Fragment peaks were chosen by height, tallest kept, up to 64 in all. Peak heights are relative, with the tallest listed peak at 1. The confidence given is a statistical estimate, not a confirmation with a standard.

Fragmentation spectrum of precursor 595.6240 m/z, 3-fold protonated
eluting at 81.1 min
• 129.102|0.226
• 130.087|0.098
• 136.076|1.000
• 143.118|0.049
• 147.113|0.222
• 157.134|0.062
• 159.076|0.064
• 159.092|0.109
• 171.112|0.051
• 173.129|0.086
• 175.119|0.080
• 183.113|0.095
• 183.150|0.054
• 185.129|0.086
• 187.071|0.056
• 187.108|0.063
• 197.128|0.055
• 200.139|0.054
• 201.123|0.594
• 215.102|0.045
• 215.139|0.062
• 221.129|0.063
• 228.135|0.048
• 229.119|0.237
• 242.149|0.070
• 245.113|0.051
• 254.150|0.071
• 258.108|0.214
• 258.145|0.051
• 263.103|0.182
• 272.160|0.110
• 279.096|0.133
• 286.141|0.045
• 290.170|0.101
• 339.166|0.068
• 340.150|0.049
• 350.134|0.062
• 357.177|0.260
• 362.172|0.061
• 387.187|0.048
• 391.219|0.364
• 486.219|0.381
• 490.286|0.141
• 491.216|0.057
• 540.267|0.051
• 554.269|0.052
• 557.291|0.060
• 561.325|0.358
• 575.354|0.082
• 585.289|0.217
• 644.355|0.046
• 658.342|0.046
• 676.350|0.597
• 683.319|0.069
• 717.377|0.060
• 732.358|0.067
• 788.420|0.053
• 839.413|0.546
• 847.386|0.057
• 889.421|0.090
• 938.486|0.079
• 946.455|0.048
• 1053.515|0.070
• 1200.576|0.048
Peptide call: DLQEVFDVYDAVTE[Methyl]K (prob. 90%)
Mods: methylation on E14
Chemical formula: C80H121N17O29
Share of listed intensity explained: 83%
Bond coverage: 13 of 14
Protein: Uncharacterized protein (SAMN05192540_0664, A0A1H4JZP9)
Observed mass: 1783.850 Da
Assignments: 136.076 (immonium Y); 676.350 (y6); 201.123 (a2); 839.413 (y7); 486.219 (b4); 391.219 (y3); 561.325 (y5); 357.177 (b3); 229.119 (b2); 129.102 (y1-H2O); 147.113 (y1); 585.289 (b5); 258.108 (QE internal); 263.103 (FD internal); 490.286 (y4); 279.096 (YD internal); 272.160 (y2-H2O); 290.170 (y2); 130.087 (y1-NH3); 938.486 (y8); 242.149 (LQ internal); 1053.515 (y9); 339.166 (b3-H2O); 732.358 (b6); 159.076 (DA-CO internal); 187.108 (y3-H2O++); 350.134 (YDA internal); 362.172 (VFD internal); 557.291 (a5); 847.386 (b7); 491.216 (EVFD internal); 187.071 (DA internal); 245.113 (TE[Methyl] internal); 171.112 (AV internal); 143.118 (AV-CO internal); 340.150 (b3-NH3); 387.187 (DAVT internal); 1200.576 (y10); 946.455 (b8); 658.342 (y6-H2O); 286.141 (DAV internal); 215.102 (DV internal)

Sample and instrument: Organism(s): Maribacter sp. MAR_2009_72. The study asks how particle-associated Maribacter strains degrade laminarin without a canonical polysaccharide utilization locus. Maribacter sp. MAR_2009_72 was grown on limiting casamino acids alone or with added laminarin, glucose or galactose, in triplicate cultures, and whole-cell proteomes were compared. Experimental condition: strain: MAR_2009_72 (DSM 29384); material: cells; medium: HaHa_100V with 0.3 g/L casamino acids; treatment: galactose; dose: 2 g/L; time: harvest at OD600 0.25. Proteins were cut into peptides with trypsin. Instrument: Q Exactive HF, HCD.